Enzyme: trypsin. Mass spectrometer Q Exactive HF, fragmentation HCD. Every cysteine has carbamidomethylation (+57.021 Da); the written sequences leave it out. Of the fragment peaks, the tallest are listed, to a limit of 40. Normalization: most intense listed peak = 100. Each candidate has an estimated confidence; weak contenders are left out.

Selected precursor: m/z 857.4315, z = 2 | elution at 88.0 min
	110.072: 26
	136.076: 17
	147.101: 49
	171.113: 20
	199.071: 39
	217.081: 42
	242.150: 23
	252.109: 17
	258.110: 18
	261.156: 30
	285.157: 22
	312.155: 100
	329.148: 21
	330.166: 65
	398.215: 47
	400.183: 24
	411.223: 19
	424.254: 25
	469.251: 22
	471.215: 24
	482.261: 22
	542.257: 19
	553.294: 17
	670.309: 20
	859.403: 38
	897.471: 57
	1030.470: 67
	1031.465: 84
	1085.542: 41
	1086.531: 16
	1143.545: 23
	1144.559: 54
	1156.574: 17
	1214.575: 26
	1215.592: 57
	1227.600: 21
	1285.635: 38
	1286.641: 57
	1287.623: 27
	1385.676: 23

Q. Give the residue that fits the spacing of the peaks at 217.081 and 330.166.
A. The gap equals 113.085 and corresponds to leucine or isoleucine (L/I), which has a residue mass of 113.084.

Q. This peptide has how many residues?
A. Residues: 16.

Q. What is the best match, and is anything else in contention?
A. ESIVAAIGDNQFAHNK [0.99]

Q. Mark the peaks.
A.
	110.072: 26 imm. H
	136.076: 17 ?
	147.101: 49 ?
	171.113: 20 int. VA
	199.071: 39 b2-H2O
	217.081: 42 b2
	242.150: 23 int. VAA
	252.109: 17 int. HN
	258.110: 18 ?
	261.156: 30 y2
	285.157: 22 ?
	312.155: 100 b3-H2O
	329.148: 21 ?
	330.166: 65 b3
	398.215: 47 y3
	400.183: 24 int. IGDN
	411.223: 19 b4-H2O
	424.254: 25 ?
	469.251: 22 y4
	471.215: 24 ?
	482.261: 22 b5-H2O
	542.257: 19 ?
	553.294: 17 b6-H2O
	670.309: 20 ?
	859.403: 38 ?
	897.471: 57 ?
	1030.470: 67 y9
	1031.465: 84 y9 M+1
	1085.542: 41 ?
	1086.531: 16 ?
	1143.545: 23 y10
	1144.559: 54 ?
	1156.574: 17 ?
	1214.575: 26 ?
	1215.592: 57 ?
	1227.600: 21 b12-H2O
	1285.635: 38 y12
	1286.641: 57 y12 M+1
	1287.623: 27 ?
	1385.676: 23 ?

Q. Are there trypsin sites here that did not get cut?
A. Missed cleavages: none.

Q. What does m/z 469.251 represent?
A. That peak, m/z 469.251, is y4: the last 4 residues (AHNK), charge 1+.

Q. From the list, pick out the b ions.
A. b2 and b3.

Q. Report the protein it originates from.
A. Dynein light chain 9 (CHLRE_10g428850v5, Q2VIY5), residues 27 to 42.